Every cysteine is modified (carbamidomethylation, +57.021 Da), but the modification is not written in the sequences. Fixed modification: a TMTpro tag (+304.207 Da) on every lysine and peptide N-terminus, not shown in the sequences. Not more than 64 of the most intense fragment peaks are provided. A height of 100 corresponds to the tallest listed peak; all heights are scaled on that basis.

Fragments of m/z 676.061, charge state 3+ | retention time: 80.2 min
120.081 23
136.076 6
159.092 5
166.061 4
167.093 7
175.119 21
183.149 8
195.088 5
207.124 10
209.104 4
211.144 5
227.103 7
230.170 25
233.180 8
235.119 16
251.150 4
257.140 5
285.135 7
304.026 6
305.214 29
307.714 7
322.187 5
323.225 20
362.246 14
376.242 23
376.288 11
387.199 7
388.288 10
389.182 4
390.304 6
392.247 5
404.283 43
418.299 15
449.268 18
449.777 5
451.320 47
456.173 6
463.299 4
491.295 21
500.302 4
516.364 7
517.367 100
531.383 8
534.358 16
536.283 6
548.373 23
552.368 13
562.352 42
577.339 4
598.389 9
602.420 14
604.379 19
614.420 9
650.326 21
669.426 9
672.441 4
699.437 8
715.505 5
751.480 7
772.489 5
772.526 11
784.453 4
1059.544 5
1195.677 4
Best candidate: VIPHFTATADAFK, 0.99
PTMs: only the fixed ones
Elemental formula: C83[13C]14H150N18[15N]4O24
Share of listed intensity explained: 42%
Bond coverage: 10 of 12
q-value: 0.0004
Source protein: Protein disulfide-isomerase A5 (Pdia5, Q5I0H9)
Measured neutral mass: 2025.161 Da
Ion assignments:
120.081,imm. F
305.214,intact tag
376.242,b4^2
376.288,a1
404.283,b1
449.777,b5^2
451.320,y1
491.295,b6-H2O^2
500.302,b6^2
517.367,b2
577.339,b8-H2O^2
598.389,y2
614.420,b3
669.426,y3
751.480,b4
784.453,y4

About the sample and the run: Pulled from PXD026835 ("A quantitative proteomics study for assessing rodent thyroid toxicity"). Organism(s): Rattus norvegicus. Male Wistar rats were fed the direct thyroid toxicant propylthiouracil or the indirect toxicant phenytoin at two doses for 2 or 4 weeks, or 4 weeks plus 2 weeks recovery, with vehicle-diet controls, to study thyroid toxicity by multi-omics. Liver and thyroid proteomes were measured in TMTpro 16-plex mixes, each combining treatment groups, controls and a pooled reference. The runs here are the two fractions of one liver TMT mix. Sample details: strain: Wistar (RjHan:WI), male; material: liver; fraction: 1. Cleaved with trypsin. Peptides were fragmented with HCD and the spectra were recorded on Q Exactive HF.